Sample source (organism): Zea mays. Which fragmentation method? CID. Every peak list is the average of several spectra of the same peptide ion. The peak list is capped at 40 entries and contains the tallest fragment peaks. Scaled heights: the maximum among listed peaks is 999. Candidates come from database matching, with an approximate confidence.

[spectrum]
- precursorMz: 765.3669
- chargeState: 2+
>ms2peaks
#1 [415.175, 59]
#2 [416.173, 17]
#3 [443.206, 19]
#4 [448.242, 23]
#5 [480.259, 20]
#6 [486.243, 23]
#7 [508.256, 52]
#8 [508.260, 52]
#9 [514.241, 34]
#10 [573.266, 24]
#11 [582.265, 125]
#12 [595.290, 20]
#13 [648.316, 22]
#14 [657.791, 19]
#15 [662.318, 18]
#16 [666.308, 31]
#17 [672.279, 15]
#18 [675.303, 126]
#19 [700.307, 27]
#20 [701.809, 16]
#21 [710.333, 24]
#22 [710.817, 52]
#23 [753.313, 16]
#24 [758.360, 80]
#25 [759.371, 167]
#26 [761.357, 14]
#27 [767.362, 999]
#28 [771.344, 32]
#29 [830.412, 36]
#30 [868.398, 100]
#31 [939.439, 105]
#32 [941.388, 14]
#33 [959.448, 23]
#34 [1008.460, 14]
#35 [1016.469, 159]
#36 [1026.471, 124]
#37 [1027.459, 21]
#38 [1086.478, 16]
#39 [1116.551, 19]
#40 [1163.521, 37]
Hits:
1) ADLDVGEAPGMTTPR (0.90)
PTMs: none
Formula: C63H104N18O24S
Monoisotopic mass: 1528.7192 Da
Bonds covered: 6 of 14
Fragment matches: 662.318 y6+; 759.371 y7+; 830.412 y8+; 959.448 y9+; 1016.469 y10+; 415.175 b4+; 514.241 b5+; 700.307 b7+; 771.344 b8+; 868.398 b9+; 486.243 a5+; 443.206 DLDV internal; 416.173 b4+ 13C